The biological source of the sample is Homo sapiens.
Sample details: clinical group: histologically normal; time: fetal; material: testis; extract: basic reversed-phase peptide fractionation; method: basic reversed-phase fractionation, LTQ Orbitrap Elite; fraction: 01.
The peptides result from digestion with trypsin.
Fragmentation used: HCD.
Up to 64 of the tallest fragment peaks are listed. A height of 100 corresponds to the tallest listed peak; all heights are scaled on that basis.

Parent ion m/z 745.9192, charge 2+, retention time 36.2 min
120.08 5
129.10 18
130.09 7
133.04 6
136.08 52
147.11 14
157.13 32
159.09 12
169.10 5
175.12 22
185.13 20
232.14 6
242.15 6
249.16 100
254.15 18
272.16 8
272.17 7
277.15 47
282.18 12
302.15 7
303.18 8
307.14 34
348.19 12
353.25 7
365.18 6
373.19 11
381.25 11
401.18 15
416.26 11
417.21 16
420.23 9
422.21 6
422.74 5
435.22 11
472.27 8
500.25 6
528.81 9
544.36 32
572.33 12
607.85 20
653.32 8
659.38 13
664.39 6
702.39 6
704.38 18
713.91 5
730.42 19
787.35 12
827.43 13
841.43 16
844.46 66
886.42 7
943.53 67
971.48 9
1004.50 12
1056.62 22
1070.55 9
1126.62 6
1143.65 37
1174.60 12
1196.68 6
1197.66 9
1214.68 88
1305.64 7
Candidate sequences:
- YIASLVNADKLAGR (prob. 99%)
Modified residues: none | Error: -1.0 ppm | Intensity explained: 67% | Bonds covered: 13 of 13 | Protein match: Vacuolar protein sorting-associated protein 33B (VPS33B, Q9H267) | Organism: Homo sapiens | Measured neutral mass: 1489.824 Da
Explained peaks: {"136.08": "imm(Y)", "175.12": "y1", "232.14": "y2", "242.15": "int LAG", "249.16": "a2", "254.15": "int IAS-H2O", "272.16": "int IAS", "277.15": "b2", "303.18": "y3", "348.19": "b3", "416.26": "y4", "417.21": "b4-H2O", "422.74": "y8++", "435.22": "b4", "472.27": "y9++", "528.81": "y10++", "544.36": "y5", "572.33": "y11++", "607.85": "y12++", "659.38": "y6", "664.39": "y13++", "730.42": "y7", "827.43": "y8-NH3", "844.46": "y8", "943.53": "y9", "1056.62": "y10", "1126.62": "y11-NH3", "1143.65": "y11", "1196.68": "y12-H2O", "1197.66": "y12-NH3", "1214.68": "y12"}
Another precursor seems to contribute: ALMGLYHGQVLC[+57.0215]K, 2+, precursor 745.39. Ions: y1 147.11, b2 185.13, y2 307.14, b4 373.19, y3 420.23, y6 704.38, y7 841.43, b9 971.48, y8 1004.50, b10 1070.55, y10 1174.60, y11 1305.64